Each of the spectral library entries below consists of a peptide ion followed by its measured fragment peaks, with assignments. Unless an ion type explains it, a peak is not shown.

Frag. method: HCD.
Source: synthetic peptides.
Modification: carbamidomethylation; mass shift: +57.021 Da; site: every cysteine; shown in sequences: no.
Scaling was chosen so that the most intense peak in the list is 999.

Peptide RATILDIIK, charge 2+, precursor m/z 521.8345
129.102 [230] <y1-H2O+>
130.086 [160] <y1-NH3+>
147.113 [370] <y1+>
199.180 [60] <internal-IL-CO>
227.176 [29] <internal-IL>
229.119 [26] <internal-LD>
242.185 [29] <y2-H2O+>
260.197 [198] <y2+>
278.184 [23] <b5++>
335.697 [35] <b6++>
373.281 [107] <y3+>
392.240 [12] <b7++>
442.277 [54] <b4+>
488.311 [19] <y4+>
513.323 [59] <parent-NH3++>
527.370 [10] <a5+>
555.361 [40] <b5+>
653.363 [45] <b6-NH3+>
670.388 [999] <b6+>
697.446 [11] <y6-NH3+>
755.473 [20] <a7+>
766.439 [71] <b7-NH3+>
783.472 [629] <b7+>
868.560 [137] <a8+>
886.559 [14] <y8+>
896.556 [286] <b8+>
Chance of being right: 0.99

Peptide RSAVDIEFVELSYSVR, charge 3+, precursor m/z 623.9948
120.081 [514] <imm. F>
136.076 [126] <imm. Y>
175.119 [116] <y1+>
215.139 [127] <internal-IE-CO>
229.118 [123] <internal-DI>
243.135 [72] <internal-IE>
247.144 [70] <internal-FV>
274.187 [106] <y2+>
361.219 [190] <y3+>
376.188 [75] <internal-EFV>
386.203 [190] <b7++>
459.738 [392] <b8++>
476.760 [79] <y8++>
509.272 [470] <b9++>
524.282 [509] <y4+>
529.274 [127] <b5+>
550.297 [110] <y9++>
573.793 [414] <b10++>
611.315 [999] <y5+>
630.330 [96] <b11++>
642.357 [203] <b6+>
664.846 [107] <b12-H2O++>
673.852 [72] <b12++>
724.399 [655] <y6+>
769.395 [113] <y13-H2O++>
771.401 [863] <b7+>
804.915 [92] <y14-H2O++>
835.437 [94] <y7-H2O+>
853.442 [819] <y7+>
918.469 [734] <b8+>
952.509 [236] <y8+>
1017.540 [205] <b9+>
1099.581 [104] <y9+>
1146.577 [346] <b10+>
Chance of being right: 0.99